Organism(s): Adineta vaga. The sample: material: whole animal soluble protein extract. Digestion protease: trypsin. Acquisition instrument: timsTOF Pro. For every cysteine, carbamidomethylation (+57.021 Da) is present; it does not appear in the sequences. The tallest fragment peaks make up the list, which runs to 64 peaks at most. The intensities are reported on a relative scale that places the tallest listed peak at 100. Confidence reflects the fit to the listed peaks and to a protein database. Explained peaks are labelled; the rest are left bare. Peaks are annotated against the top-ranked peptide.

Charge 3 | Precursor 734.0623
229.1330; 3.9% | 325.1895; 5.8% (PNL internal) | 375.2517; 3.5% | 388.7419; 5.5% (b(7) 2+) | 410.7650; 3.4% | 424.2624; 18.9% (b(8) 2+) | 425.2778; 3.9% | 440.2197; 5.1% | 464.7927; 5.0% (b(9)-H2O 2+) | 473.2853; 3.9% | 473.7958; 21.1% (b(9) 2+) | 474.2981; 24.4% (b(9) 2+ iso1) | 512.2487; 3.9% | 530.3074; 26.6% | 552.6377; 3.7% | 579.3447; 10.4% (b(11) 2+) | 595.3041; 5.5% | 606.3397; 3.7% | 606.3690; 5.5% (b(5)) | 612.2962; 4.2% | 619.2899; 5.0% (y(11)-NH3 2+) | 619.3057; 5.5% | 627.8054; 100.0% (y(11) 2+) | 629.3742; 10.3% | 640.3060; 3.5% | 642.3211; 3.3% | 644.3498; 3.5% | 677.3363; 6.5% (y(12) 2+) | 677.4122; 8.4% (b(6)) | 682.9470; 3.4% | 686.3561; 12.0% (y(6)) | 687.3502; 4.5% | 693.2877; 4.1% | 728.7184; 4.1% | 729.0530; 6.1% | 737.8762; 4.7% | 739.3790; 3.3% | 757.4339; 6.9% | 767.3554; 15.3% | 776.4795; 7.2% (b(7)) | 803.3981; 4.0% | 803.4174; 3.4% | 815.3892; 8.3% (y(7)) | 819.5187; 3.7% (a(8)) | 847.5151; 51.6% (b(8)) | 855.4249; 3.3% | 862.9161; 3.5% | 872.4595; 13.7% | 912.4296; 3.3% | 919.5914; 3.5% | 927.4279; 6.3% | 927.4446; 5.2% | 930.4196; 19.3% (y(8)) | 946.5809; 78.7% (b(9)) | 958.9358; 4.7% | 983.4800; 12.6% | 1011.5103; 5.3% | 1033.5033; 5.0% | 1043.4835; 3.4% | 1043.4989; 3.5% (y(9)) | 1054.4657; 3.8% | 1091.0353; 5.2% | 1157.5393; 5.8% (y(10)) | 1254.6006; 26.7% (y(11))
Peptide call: KLNHLAVAVPNLDEASSFFK
P(correct): 0.99
Other candidates: none
Molecular formula: C101H158N26O29
Precursor error: -1.7 ppm
Termini: one end was not made by the enzyme
Stretches of unproven order: K1-L5, A15-K20